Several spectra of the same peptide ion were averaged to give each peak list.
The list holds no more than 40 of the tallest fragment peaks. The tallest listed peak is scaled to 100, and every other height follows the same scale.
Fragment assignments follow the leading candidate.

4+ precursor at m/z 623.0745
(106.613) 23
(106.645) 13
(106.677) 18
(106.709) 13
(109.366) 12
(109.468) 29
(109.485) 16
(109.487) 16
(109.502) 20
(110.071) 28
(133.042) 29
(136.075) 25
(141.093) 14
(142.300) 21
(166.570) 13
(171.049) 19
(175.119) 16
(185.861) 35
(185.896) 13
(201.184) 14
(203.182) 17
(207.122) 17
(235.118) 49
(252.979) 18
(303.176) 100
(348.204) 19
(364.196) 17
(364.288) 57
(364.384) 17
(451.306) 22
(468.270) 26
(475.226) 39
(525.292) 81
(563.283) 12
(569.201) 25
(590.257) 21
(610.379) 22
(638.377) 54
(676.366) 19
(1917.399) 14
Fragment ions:
303.176	y2
525.292	b2
638.377	b3
475.226	y4
133.042	immonium C(cam)
110.071	immonium H
468.270	b1
136.075	immonium Y
610.379	a3
590.257	y5
348.204	LPH internal
175.119	y1
Proposed sequence: [+304.2054]-YGLLC[+57.0215]GSDGLPHLIVN[+0.9840]GDQR
Certainty: probable, 90%
Monoisotopic mass: 2488.2687 Da; Explained intensity: 44%; Backbone bonds with an ion: 7 of 19; Protein's organism: Arabidopsis thaliana

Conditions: Origin (species): Arabidopsis thaliana. Tandem mass spectra were obtained by HCD.